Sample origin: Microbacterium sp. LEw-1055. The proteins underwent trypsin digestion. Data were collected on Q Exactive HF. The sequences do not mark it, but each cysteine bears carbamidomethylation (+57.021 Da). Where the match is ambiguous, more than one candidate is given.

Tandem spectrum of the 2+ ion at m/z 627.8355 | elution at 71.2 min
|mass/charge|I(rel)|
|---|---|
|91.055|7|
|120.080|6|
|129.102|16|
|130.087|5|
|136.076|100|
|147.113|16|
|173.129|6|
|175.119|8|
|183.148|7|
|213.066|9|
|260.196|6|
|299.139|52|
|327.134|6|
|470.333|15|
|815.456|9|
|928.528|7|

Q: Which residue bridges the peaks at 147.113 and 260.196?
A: The distance between the peaks is 113.083, which fits the residue mass of leucine or isoleucine (L/I), 113.084.

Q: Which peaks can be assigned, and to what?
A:
129.102  y1-H2O
130.087  y1-NH3
136.076  imm Y
147.113  y1
260.196  y2
299.139  a2
327.134  b2
470.333  y4
815.456  y7
928.528  y8

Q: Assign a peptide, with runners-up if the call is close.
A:
#1 YYLSEEPILK, probability 99%